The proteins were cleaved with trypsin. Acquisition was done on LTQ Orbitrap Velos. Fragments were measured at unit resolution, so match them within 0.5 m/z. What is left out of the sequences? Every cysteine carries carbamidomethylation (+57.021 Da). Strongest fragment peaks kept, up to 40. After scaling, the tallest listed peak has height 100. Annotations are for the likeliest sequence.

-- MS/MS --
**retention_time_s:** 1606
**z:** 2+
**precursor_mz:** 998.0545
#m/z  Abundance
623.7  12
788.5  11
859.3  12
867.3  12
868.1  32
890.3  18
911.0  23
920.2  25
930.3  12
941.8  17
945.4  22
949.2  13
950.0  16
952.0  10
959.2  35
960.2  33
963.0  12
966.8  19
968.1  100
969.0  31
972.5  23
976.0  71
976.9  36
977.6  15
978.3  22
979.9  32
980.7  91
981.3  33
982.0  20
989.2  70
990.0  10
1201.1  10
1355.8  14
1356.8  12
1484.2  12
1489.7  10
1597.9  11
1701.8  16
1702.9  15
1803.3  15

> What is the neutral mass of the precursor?
1994.094 Da, found by subtracting 1.00728 from the m/z and multiplying the difference by 2.

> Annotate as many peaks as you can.
867.3  b14^2
890.3  y7
911.0  b15^2
977.6  b8
989.2  p-18^2
1355.8  b11
1356.8  b11 13C
1489.7  y12
1701.8  y14
1702.9  y14 13C

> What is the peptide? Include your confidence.
HRLVLTQEQLHQLHSR
ID confidence: confident